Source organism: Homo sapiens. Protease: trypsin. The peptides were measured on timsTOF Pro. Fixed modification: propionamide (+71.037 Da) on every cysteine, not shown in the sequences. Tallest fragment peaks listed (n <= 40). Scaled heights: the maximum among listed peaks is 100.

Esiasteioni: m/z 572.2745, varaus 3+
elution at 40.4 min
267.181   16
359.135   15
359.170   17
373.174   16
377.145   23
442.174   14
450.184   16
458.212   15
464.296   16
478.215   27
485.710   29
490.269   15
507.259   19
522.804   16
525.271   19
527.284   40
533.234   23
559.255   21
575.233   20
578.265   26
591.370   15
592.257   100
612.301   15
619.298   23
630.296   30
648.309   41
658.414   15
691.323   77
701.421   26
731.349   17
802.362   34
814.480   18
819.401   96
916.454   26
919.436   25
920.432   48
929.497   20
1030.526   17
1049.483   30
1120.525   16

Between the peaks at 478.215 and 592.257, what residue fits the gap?
The distance between the peaks is 114.042, which fits the residue mass of asparagine (N), 114.043.

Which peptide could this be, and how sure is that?
TCTTVAFTQVNSEDK
Estimated confidence: 99%

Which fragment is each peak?
478.215 [y4]; 592.257 [y5]; 691.323 [y6]; 920.432 [y8]; 619.298 [y11²⁺]; 377.145 [b3]; 648.309 [b6]; 373.174 [y3-H2O]; 575.233 [y5-NH3]; 802.362 [y7-NH3]; 1049.483 [y9-H2O]; 1120.525 [y10-H2O]; 359.135 [b3-H2O]; 559.255 [b5-H2O]; 630.296 [b6-H2O]

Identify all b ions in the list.
b3 and b6.

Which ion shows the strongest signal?
The ion at m/z 592.257 is y5, corresponding to the last 5 residues (NSEDK), charge 1+.